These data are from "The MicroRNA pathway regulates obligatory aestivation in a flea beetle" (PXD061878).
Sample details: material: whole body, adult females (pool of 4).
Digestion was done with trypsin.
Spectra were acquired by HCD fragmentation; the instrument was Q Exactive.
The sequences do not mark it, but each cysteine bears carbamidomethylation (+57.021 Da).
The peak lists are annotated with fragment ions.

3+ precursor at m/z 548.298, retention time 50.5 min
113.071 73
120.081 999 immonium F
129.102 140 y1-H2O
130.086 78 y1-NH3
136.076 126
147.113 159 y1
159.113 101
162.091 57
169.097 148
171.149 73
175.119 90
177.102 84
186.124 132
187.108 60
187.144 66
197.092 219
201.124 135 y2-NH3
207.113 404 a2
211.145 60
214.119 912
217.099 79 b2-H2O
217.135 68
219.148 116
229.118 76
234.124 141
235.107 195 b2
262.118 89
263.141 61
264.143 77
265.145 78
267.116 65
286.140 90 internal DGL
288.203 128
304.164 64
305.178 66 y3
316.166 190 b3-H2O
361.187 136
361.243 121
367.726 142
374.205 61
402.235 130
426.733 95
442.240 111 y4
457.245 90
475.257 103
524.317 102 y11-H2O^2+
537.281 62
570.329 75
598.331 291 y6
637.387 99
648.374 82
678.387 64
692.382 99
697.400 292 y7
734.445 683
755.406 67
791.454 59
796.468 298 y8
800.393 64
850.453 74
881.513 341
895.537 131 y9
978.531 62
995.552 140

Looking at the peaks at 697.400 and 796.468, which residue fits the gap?
Spacing 99.068 -> valine (V), residue mass 99.068.

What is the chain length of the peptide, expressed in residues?
It contains 16 residues.

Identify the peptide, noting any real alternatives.
FSVEDGLVVVGVHSAK
Est. probability: 99%

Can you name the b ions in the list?
b2.

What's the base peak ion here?
The ion observed at m/z 120.081 is immonium F. It represents the immonium ion of phenylalanine.

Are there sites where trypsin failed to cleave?
Zero.